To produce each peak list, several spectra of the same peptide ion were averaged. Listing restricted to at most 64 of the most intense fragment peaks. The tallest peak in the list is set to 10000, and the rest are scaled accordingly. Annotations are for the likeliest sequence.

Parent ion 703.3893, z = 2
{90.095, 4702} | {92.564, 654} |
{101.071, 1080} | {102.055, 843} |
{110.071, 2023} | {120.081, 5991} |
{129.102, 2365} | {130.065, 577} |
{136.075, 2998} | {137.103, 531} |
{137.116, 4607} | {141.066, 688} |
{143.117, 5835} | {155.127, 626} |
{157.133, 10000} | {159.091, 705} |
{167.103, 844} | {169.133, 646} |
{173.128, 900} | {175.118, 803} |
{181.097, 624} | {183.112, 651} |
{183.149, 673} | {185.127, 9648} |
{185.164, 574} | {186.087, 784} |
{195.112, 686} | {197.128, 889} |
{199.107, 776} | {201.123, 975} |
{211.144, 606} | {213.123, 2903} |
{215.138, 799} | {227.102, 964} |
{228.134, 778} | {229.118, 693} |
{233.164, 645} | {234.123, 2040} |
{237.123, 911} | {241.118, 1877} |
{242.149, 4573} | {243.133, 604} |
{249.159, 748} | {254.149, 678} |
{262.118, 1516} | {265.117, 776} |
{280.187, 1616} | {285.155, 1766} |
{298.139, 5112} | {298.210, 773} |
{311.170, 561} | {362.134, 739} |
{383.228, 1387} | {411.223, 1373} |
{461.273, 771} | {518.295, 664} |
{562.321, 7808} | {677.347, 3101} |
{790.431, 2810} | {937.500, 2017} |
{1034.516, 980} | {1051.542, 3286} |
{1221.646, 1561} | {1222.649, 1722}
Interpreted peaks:
y2 +IR(+10.01): 298.21
y3 +Y: 461.27
y4 +T: 562.32
y5 +D: 677.35
y6 +I: 790.43
y7 +F: 937.50
y8 +N: 1051.54
b2 +AI: 185.13
b3 +G: 242.15
b11: 1221.65
y8-NH3: 1034.52
a2: 157.13
int ID-CO: 201.12
int IN: 228.13
int ID: 229.12
int NF-CO: 234.12
int TY-CO: 237.12
int NF: 262.12
int TY: 265.12
int GIN: 285.16
immonium F: 120.08
immonium Y: 136.08
b11 M+1: 1222.65
Candidates:
1. AIGINFIDTYIR(+10.01) (99%)
Modifications: a heavy SILAC label on R12
Monoisotopic mass: 1404.7641 Da
Intensity explained: 55%
Source protein: Quinone oxidoreductase 1 (qorA, P28304)
Protein positions: 37-48
Order not fixed by the main ion series: A1-I2

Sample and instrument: Sample from Escherichia coli. How were the ions fragmented? By HCD.